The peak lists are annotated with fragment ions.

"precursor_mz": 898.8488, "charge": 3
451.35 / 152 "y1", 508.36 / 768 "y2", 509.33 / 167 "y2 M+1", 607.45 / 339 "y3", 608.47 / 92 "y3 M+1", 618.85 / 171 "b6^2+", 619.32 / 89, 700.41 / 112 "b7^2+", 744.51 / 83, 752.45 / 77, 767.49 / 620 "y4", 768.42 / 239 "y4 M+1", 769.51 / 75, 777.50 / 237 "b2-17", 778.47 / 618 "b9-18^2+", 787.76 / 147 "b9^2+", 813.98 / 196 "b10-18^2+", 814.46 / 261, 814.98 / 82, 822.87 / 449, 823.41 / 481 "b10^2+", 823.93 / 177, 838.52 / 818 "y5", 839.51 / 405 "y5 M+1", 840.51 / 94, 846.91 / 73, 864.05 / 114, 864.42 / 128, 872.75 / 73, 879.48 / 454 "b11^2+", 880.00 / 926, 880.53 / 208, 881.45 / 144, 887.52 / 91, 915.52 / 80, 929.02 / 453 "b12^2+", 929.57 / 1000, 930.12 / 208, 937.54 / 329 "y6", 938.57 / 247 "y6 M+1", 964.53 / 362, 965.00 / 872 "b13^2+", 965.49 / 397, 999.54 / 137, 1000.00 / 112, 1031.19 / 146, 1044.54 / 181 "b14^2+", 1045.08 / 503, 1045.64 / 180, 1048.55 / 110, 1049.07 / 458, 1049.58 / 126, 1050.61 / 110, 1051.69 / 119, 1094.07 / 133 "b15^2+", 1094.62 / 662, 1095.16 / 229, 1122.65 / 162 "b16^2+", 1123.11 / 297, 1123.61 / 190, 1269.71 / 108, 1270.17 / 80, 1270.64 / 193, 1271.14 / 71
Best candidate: [TMTpro]-K[TMTpro]GDDLVYSSALVAC[Carbamidomethyl]VGK[TMTpro], 0.99
Chemical formula: C101[13C]21H203N23[15N]6O35S
Monoisotopic mass: 2693.5244 Da
Mass error: +0.1 ppm
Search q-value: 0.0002
From protein: Putative monooxygenase (KY5_6098, A0A291QHX8)
Observed mass: 2693.525 Da
Order not shown by the fragments: K1-V6

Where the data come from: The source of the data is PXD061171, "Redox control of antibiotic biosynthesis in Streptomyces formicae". The sample under study is from Streptomyces formicae. The enzyme used for digestion was trypsin. Which instrument and fragmentation? Orbitrap Eclipse and CID. Expect fragment mass errors of up to 0.5 m/z.